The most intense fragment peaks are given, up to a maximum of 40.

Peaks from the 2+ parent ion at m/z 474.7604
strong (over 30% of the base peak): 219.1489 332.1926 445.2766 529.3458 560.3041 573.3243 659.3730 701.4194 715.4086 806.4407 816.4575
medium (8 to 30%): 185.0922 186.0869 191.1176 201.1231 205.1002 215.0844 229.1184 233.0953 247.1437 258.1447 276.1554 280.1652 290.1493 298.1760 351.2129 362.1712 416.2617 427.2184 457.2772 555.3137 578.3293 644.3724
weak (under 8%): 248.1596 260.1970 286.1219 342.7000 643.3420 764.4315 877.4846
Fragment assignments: 258.1447 is y2-NH3 | 290.1493 is b3 | 332.1926 is y3 | 362.1712 is internal FVD | 445.2766 is y4 | 560.3041 is y5 | 659.3730 is y6 | 806.4407 is y7 | 877.4846 is y8
Potential peptides:
- AAFVDIGQK (confident, 99%)
Modified residues: none
Elemental formula: C43H69N11O13
Precursor error: -1.5 ppm
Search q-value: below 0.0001
From protein: Ribonuclease G (cafA, Q8KAA6)
Location: 59-67
Species: Chlorobaculum tepidum
Order taken from the database: G7-K9
Another precursor seems to contribute: MTADLGIAR, charge 2, m/z 474.25; its peaks: 233.0953 is b2 | 416.2617 is y4 | 529.3458 is y5 | 644.3724 is y6 | 715.4086 is y7 | 816.4575 is y8

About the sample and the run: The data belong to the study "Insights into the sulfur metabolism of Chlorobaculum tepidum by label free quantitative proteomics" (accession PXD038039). organism=Chlorobaculum tepidum TLS. Recorded for this sample: material: whole cell lysate; time: 20 hours post incubation. The proteins were cleaved with trypsin. Fragmentation = HCD.